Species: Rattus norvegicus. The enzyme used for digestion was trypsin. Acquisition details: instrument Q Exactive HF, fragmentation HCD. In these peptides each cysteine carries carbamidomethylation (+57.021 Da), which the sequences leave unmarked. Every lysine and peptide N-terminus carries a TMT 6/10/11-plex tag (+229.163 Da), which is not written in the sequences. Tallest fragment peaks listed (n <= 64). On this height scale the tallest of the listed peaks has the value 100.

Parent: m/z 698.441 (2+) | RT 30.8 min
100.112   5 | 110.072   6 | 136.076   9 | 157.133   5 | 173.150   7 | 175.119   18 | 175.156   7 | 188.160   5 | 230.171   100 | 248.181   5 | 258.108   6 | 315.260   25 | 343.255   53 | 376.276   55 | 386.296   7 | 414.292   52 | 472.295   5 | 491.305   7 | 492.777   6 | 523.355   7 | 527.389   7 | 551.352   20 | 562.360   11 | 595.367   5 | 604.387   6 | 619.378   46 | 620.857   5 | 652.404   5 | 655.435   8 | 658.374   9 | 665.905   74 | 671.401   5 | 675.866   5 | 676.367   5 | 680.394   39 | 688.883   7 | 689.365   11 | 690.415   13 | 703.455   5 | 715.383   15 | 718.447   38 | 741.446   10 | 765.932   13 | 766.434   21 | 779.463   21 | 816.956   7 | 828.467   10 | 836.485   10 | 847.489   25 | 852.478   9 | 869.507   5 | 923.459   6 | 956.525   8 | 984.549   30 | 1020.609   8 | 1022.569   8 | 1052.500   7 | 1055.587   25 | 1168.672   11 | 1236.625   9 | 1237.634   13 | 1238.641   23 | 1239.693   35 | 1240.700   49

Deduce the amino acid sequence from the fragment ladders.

From precursor m/z 698.441 and charge 2+, the neutral mass comes to 1394.867 Da.

y series | from C-terminus | start H2O + H+ (19.018):
y1 376.276: +357.258 = K(+229.16)
y2 491.305: +115.029 = D
y3 604.387: +113.082 = L/I
y4 741.446: +137.059 = H
y5 869.507: +128.061 = Q
How far from the last y ion to MH+? 526.37 = an unread stretch

b ladder, starting at 1.007 for a proton, read from the N-terminus:
b1 343.255: +342.248 = L/I with the terminal +229.16
b2 414.292: +71.037 = A
b4 655.435: +241.143 = maybe L/I + Q; order not shown
b(n) 1020.609: +365.174 = an unread stretch
Gap from the last b ion to MH+ - H2O: 357.26 = K(+229.16)

From b 414.292, y 869.507 and the neutral mass: 113.08 = L/I

Peptide: IAIQHLDK | calculated mass: 1394.865 Da. The masses do not tell L from I, so that choice is not read from the ladders.

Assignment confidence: 99%
Peak assignments:
- 110.072: Imm-H
- 230.171: cleaved tag
- 315.260: a1+
- 343.255: b1+
- 376.276: y1+
- 386.296: a2+
- 414.292: b2+
- 491.305: y2+
- 604.387: y3+
- 655.435: b4+
- 741.446: y4+
- 852.478: y5-NH3+
- 869.507: y5+
- 1020.609: b7+
Likely also present: LAHEVGWK (2+, m/z 699.42): b3+ 551.352, y2+ 562.360, y3+ 619.378, b4+ 680.394, y4+ 718.447, b5+ 779.463, b6+ 836.485, y5+ 847.489, y6+ 984.549, b7+ 1022.569, y7+ 1055.587